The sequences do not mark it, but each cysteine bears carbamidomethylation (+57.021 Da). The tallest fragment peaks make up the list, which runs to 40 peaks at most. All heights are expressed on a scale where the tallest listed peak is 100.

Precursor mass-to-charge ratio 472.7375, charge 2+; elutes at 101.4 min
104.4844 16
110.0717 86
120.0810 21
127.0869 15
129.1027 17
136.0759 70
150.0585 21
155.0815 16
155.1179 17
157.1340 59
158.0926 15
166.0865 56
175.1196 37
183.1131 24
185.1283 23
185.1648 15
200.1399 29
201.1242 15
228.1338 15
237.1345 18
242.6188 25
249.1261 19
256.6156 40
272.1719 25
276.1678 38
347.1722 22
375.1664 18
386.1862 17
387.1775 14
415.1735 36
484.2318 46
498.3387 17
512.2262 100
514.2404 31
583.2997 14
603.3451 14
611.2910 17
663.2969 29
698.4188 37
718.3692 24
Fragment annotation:
PGGYH internal	512.2262
immonium H	110.0717
immonium Y	136.0759
a2	157.1340
GGYH internal	415.1735
y6	663.2969
b2	185.1283
y1	150.0585
y2	249.1261
PGGY internal	375.1664
PGGYHV internal	611.2910
y3	386.1862
Peptide candidates:
1) LAPGGYHVM (confidence 75%)
Observed mass: 943.460 Da

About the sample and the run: Sample organism: Bordetella bronchiseptica. Experimental condition: material: cells; medium: Stainer-Scholte medium. The enzyme used for digestion was trypsin. Analysis was carried out on Q Exactive.